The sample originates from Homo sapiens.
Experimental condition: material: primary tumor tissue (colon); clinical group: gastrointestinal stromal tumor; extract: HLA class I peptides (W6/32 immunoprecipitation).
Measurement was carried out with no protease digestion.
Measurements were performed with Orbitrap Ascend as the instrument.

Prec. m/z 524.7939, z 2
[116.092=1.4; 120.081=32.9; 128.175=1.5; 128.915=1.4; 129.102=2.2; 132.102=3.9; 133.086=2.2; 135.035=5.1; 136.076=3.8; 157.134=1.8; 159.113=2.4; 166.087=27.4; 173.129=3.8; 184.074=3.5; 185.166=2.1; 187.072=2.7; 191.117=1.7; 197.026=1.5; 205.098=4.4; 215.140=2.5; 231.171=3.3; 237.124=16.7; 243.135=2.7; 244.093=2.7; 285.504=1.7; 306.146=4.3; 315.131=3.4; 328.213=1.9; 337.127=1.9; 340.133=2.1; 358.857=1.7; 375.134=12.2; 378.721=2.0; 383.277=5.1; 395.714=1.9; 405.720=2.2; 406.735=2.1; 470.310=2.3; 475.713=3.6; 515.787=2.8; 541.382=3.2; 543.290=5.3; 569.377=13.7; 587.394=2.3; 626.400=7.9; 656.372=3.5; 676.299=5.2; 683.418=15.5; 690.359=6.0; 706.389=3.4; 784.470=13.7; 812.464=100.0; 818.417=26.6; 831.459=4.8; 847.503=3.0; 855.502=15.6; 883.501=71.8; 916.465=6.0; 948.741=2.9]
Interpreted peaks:
y1 166.087
y2 237.124
b3 383.277
b4 470.310
b5 569.377
b6 626.400
b7 683.418
b8 812.464
b8++ 406.735
b9 883.501
a5 541.382
a8 784.470
a9 855.502
precursor-H2O++ 515.787
int GE 187.072
int GGE 244.093
int GGEA 315.131
immonium F 120.081
Rank 1: RLLSVGGEAF, probability 0.99
Modifications: none | Chemical formula: C47H77N13O14 | Calculated mass: 1047.5713 Da | Precursor mass error: +1.9 ppm | Backbone bonds with an ion: 7 of 9 | From protein: Transmembrane protein 25 (TMEM25, Q86YD3) | Position in protein: 78-87 | Taxon: Homo sapiens | Measured neutral mass: 1047.573 Da | Residues the ladder does not order: R1-L3